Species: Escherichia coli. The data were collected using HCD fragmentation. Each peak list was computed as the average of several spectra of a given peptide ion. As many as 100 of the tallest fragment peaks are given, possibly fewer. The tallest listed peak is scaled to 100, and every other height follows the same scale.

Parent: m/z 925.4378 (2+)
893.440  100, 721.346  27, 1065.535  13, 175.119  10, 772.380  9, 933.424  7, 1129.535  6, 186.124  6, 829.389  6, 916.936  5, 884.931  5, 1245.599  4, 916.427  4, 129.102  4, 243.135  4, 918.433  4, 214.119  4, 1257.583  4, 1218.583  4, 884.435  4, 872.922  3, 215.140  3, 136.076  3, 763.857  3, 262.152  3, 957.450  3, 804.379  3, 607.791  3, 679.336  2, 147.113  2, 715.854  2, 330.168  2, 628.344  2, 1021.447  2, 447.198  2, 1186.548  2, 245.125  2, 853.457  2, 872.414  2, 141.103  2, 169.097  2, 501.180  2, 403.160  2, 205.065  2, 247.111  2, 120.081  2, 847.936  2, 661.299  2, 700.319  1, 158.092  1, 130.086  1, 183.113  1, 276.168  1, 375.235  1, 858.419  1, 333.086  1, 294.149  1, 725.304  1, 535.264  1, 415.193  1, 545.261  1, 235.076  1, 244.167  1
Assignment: IESM(ox)VANRPDWC(cam)ISR - confident
Monoisotopic mass: 1848.8611 Da
Bond coverage: 9 of 14
From protein: Isoleucine--tRNA ligase (ileS, P00956)
Position in protein: 452-466
Residues whose order the peaks leave open: I1-E2, M4-N7, P9-D10
Fragment matches: 158.092 y1-NH3 | 175.119 y1 | 215.140 a2 | 243.135 b2 | 245.125 y2-NH3 | 262.152 y2 | 330.168 b3 | 375.235 y3 | 535.264 y4 | 545.261 y8++ | 721.346 y5 | 772.380 y13-CH4SO++ | 804.379 y13++ | 829.389 b14-H2O++ | 853.457 b8-CH4SO | 893.440 precursor-CH4SO++ | 916.427 precursor-H2O++ | 916.936 precursor-NH3++ | 933.424 y7 | 1065.535 b10-CH4SO | 1129.535 b10 | 1186.548 y9-NH3 | 1257.583 y10-NH3